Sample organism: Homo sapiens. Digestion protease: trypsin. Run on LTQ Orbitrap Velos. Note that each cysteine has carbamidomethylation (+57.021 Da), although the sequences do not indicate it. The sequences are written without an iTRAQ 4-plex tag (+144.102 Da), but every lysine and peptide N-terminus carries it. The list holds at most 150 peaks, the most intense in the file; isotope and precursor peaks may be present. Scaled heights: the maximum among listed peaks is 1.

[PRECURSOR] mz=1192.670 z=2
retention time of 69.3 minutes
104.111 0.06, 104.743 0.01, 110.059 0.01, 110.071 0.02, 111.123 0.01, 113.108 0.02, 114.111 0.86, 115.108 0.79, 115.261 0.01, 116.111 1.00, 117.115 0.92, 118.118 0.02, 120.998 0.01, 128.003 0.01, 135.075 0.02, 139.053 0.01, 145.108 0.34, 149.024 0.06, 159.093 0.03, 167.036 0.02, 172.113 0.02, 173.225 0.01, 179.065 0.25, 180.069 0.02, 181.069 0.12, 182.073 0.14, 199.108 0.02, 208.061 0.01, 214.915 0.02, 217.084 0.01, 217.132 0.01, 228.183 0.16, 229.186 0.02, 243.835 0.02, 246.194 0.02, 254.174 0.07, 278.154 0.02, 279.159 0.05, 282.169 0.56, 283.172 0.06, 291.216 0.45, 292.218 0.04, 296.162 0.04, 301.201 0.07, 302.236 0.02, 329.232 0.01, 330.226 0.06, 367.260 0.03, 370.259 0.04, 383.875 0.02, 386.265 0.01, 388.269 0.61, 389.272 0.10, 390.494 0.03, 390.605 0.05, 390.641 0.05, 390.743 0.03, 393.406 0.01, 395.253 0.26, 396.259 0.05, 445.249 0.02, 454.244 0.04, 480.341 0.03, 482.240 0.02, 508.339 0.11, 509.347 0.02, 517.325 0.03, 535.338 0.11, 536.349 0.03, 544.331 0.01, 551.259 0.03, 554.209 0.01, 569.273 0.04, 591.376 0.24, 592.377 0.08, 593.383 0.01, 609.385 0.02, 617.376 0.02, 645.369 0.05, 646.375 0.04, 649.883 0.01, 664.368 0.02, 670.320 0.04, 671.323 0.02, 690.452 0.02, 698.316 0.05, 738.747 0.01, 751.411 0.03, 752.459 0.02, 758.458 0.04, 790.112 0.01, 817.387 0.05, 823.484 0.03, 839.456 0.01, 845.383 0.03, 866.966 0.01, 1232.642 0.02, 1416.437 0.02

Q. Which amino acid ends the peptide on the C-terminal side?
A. Lysine, i.e. K.

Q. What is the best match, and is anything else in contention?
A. HIITVDGKPPTWSEFPK
Confidence: firm

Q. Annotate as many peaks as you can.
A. 110.071 = H immonium, 114.111 = reporter ion, 115.108 = reporter ion, 116.111 = reporter ion, 117.115 = reporter ion, 118.118 = reporter ion iso1, 145.108 = intact tag, 159.093 = W immonium, 199.108 = internal PT, 217.084 = internal SE, 254.174 = a(1), 282.169 = b(1), 283.172 = b(1) iso1, 291.216 = y(1), 292.218 = y(1) iso1, 296.162 = internal PPT, 330.226 = internal GK, 367.260 = a(2), 370.259 = y(2)-H2O, 388.269 = y(2), 389.272 = y(2) iso1, 395.253 = b(2), 396.259 = b(2) iso1, 480.341 = a(3), 482.240 = internal PPTW, 508.339 = b(3), 509.347 = b(3) iso1, 517.325 = y(3)-H2O, 535.338 = y(3), 569.273 = internal PPTWS, 591.376 = b(4)-H2O, 592.377 = b(4)-H2O iso1, 593.383 = b(4)-H2O iso2, 609.385 = b(4), 646.375 = y(4)-H2O, 690.452 = b(5)-H2O, 698.316 = internal PPTWSE, 751.411 = y(5), 823.484 = b(6), 1232.642 = y(9)

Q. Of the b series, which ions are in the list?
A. b1, b2, b3, b4 and b6.